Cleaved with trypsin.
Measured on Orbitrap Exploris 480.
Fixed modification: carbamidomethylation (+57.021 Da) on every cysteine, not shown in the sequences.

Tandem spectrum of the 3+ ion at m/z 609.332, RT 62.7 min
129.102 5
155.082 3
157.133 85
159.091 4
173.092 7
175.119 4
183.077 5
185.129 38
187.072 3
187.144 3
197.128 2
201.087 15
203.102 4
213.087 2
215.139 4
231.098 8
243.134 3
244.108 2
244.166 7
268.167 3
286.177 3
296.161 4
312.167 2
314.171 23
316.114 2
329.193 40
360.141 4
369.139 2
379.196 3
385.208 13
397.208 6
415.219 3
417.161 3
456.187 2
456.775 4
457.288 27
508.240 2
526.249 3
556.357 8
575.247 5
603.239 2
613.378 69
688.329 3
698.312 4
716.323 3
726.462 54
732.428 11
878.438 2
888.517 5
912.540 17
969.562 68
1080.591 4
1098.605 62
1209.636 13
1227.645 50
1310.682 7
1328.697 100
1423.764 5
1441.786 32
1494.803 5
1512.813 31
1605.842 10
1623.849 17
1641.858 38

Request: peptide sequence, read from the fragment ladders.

In neutral form, the 3+ precursor at m/z 609.332 has a mass of 1824.974 Da.

y ions read from the C-terminal end; the starting point is water plus a proton (19.018):
y1 175.119: +156.101 = R
y3 329.193: +154.074 = a gap, perhaps G + P
y4 457.288: +128.095 = K
y5 556.357: +99.069 = V
y6 613.378: +57.021 = G
y7 726.462: +113.084 = L/I
y8 912.540: +186.078 = W
y9 969.562: +57.022 = G
y10 1098.605: +129.043 = E
y11 1227.645: +129.040 = E
y12 1328.697: +101.052 = T
y13 1441.786: +113.089 = L/I
y14 1512.813: +71.027 = A
y15 1641.858: +129.045 = E
Intact peptide (MH+) less the final y ion: 184.12 = a gap, perhaps A + L/I

b series, reading in from the N-terminus, initial value a proton (1.007):
b2 185.129: +184.122 = a gap, perhaps A + L/I
b3 314.171: +129.042 = E
b4 385.208: +71.037 = A

Result: [184.122 Da]EALTEEGWLGVK[154.074 Da]R, incomplete where a mass is shown. L is written for L/I.

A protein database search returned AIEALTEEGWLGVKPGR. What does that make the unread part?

- AI: calculated 184.121, observed 184.122
- PG: calculated 154.074, observed 154.074
Peptide mass: 1824.973 Da (calculated).

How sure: 99%
Explained peaks:
1328.697 → y12
157.133 → a2
613.378 → y6
969.562 → y9
1098.605 → y10
726.462 → y7
1227.645 → y11
329.193 → y3
185.129 → b2
1641.858 → y15
1441.786 → y13
1512.813 → y14
457.288 → y4
314.171 → b3
1623.849 → y15-18
912.540 → y8
201.087 → int. EA
1209.636 → y11-18
385.208 → b4
231.098 → int. TE
556.357 → y5
1310.682 → y12-18
173.092 → int. EA-28
1423.764 → y13-18
183.077 → int. EA-18
1494.803 → y14-18
1080.591 → y10-18
360.141 → int. TEE
456.775 → y8(2+)
215.139 → int. LT
175.119 → y1
159.091 → imm W
296.161 → b3-18
203.102 → int. TE-28
243.134 → int. IE
187.144 → int. LT-28
187.072 → int. EG
155.082 → int. PG
286.177 → a3
415.219 → int. EALT
417.161 → int. TEEG
244.108 → int. GW
316.114 → int. EEG
197.128 → int. LT-18
312.167 → y3-17
213.087 → int. TE-18